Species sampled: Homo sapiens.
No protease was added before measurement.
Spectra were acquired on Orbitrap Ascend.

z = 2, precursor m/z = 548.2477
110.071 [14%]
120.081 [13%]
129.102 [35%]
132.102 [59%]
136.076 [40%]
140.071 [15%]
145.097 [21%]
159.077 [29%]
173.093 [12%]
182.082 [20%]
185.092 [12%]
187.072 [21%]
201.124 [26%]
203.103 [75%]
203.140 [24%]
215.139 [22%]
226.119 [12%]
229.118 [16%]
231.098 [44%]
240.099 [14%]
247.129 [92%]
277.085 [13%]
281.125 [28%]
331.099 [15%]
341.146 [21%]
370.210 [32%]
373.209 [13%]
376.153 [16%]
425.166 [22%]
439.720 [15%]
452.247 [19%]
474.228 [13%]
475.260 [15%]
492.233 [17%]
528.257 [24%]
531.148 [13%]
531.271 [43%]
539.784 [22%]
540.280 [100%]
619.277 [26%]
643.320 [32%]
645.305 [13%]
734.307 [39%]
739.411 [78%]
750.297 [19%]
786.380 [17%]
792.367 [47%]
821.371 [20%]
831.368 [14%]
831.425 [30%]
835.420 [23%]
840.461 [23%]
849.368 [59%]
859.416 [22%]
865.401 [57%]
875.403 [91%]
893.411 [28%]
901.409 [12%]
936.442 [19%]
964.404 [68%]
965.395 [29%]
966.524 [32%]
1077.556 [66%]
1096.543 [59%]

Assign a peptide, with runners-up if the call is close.
TEDKM[Oxidation]EVDL
Confidence: 99%
Not ruled out: -

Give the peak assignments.
y1 132.102
a2 203.103
y2-H2O 229.118
b2 231.098
y2 247.129
int(M[Oxidation]EV) 376.153
b4 474.228
b6 750.297
a7 821.371
b7-H2O 831.368
b7 849.368
y7 865.401
b8 964.404

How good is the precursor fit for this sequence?
Expected m/z 548.2474; deviation +0.6 ppm.